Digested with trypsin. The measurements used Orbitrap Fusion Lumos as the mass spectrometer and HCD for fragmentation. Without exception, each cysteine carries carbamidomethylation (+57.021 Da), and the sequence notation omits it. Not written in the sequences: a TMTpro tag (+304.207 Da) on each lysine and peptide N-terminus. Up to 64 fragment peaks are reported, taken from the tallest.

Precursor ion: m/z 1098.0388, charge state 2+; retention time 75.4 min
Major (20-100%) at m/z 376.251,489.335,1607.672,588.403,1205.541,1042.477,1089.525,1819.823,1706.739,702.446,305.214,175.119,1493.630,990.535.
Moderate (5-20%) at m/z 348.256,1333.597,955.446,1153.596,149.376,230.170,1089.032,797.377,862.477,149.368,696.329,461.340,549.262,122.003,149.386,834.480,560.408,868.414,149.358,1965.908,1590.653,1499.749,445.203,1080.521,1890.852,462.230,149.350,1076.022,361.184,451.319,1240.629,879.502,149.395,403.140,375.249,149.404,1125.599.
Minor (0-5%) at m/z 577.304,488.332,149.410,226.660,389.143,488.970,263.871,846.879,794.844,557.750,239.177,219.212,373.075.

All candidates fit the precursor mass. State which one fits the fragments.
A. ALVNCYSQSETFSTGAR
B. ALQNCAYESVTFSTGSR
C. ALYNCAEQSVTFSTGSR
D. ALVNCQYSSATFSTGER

D, ALVNCQYSSATFSTGER. Matched b and y ions: 14 for A, 5 for B, 5 for C and 24 for D.

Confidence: almost certain
Assigned peaks: {"175.119": "y1", "305.214": "whole tag", "348.256": "a1", "361.184": "y3", "376.251": "b1", "403.140": "int(NCQ)", "445.203": "y4-NH3", "461.340": "a2", "462.230": "y4", "489.335": "b2", "549.262": "y5", "560.408": "a3", "588.403": "b3", "696.329": "y6", "702.446": "b4", "797.377": "y7", "834.480": "a5", "862.477": "b5", "868.414": "y8", "955.446": "y9", "990.535": "b6", "1042.477": "y10", "1089.032": "parent-H2O^2+", "1089.525": "parent-NH3^2+", "1125.599": "a7", "1153.596": "b7", "1205.541": "y11", "1240.629": "b8", "1333.597": "y12", "1493.630": "y13", "1499.749": "b11", "1590.653": "y14-NH3", "1607.672": "y14", "1706.739": "y15", "1819.823": "y16"}